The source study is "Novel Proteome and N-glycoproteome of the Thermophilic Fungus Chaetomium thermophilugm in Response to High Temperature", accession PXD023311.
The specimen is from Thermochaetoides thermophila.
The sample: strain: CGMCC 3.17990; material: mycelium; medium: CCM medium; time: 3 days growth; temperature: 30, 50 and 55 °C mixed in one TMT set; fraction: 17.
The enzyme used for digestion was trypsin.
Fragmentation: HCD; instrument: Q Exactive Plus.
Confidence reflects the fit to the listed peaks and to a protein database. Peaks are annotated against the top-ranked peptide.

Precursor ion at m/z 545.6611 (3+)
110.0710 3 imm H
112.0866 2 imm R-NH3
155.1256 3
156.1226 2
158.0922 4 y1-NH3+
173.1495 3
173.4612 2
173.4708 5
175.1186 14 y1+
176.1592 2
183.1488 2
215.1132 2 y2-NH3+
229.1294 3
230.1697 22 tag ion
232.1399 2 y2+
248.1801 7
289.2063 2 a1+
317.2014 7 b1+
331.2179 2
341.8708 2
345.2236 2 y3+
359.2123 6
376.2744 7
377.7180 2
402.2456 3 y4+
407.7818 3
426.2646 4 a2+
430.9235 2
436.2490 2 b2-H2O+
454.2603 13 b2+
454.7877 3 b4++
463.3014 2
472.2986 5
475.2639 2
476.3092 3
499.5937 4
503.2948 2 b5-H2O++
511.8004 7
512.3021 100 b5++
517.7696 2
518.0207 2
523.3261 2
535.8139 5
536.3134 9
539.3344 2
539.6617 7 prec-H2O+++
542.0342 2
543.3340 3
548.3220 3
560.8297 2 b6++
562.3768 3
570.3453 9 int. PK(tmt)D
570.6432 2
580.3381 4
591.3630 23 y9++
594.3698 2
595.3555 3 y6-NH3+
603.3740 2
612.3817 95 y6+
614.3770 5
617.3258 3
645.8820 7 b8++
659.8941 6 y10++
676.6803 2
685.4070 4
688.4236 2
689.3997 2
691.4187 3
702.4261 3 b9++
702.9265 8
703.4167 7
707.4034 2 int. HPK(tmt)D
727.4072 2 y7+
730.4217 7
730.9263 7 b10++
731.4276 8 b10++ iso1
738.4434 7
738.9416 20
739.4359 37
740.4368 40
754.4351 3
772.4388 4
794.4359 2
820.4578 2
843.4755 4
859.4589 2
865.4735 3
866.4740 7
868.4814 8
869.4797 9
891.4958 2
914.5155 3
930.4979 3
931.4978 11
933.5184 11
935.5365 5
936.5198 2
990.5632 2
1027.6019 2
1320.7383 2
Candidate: (tmt)-SHPK(tmt)DPIGIGR
Match confidence: 99%
Elemental formula: C67[13C]8H125N19[15N]2O19; Calculated mass: 1633.9670 Da; Precursor error: -3.4 ppm; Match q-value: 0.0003; Observed mass: 1633.961 Da; Order taken from the database: P3-K4